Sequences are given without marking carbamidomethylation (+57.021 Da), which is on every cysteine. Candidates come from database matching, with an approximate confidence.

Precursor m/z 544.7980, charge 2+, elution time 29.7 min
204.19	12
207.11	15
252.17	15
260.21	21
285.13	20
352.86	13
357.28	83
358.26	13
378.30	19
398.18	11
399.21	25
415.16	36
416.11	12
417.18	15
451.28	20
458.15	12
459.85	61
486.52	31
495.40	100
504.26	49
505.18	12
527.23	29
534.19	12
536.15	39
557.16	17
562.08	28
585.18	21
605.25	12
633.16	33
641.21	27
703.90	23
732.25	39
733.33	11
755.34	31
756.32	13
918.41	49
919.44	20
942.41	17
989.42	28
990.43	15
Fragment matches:
y2 260.21
y3 357.28
y3 isotope 358.26
y6 2+ 378.30
b7 2+ 415.16
y7 2+ 459.85
y8 2+ 495.40
y4 504.26
y4 isotope 505.18
parent-H2O 2+ 536.15
b5 585.18
y5 641.21
b6 732.25
b6 isotope 733.33
y6 755.34
y6 isotope 756.32
y7 918.41
y7 isotope 919.44
b8 942.41
y8 989.42
y8 isotope 990.43
Match: VAYNHFPLK
Posterior probability: 0.99
Formula: C53H77N13O12
Calculated mass: 1087.5815 Da
Precursor mass error: -0.0 ppm
From protein: L-cystine-binding protein TcyK (tcyK, O34852)
Residues: 119-127
Species: Bacillus subtilis

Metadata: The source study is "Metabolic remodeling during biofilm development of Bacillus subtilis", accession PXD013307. The sample is from Bacillus subtilis subsp. subtilis NCIB 3610 = ATCC 6051 = DSM 10. Experimental condition: strain: NCIB 3610; material: pellicle biofilm cells; time: 28 h. The protein sample was treated with trypsin for digestion. Precursor fragmentation: HCD. Fragment m/z values are accurate only to about 0.5.